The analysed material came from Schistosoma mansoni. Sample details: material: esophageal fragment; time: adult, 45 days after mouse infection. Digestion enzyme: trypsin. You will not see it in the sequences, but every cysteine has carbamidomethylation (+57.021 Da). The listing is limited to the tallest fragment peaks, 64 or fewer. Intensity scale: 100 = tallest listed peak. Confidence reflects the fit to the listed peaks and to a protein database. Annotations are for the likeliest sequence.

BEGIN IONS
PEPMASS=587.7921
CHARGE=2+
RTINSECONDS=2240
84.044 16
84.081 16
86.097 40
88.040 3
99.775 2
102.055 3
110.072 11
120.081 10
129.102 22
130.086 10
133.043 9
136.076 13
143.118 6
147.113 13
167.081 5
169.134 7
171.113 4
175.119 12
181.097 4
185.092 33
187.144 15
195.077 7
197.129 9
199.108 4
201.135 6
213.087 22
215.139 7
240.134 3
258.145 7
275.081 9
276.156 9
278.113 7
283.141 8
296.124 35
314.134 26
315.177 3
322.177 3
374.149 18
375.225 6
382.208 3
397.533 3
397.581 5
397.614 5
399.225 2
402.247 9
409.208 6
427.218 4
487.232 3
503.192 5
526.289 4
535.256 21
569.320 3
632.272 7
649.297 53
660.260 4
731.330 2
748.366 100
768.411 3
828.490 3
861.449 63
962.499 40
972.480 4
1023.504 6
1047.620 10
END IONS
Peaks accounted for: 84.04 is Imm-E-H2O; 84.08 is Imm-K-NH3; 86.10 is Imm-L/I; 88.04 is a1; 102.06 is Imm-E; 129.10 is y1-H2O; 130.09 is y1-NH3; 133.04 is Imm-C(cam); 147.11 is y1; 171.11 is int PT-CO; 181.10 is int PT-H2O; 185.09 is a2; 187.14 is int TL-CO; 195.08 is b2-H2O; 197.13 is int TL-H2O; 199.11 is int PT; 213.09 is b2; 215.14 is int TL; 258.15 is y2-H2O; 275.08 is int NC; 276.16 is y2; 296.12 is b3-H2O; 314.13 is b3; 374.15 is int VNC; 375.23 is y3; 399.23 is a4; 409.21 is b4-H2O; 427.22 is b4; 487.23 is int LVNC; 503.19 is int NCVE; 526.29 is b5; 535.26 is y4; 632.27 is y5-NH3; 649.30 is y5; 748.37 is y6; 861.45 is y7; 962.50 is y8
Interpretation: DPTLVNCVEK 99%
Elemental formula: C49H83N13O18S
Monoisotopic mass: 1173.5700 Da
Mass error: -0.3 ppm
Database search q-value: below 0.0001
Residues the ladder does not order: D1-P2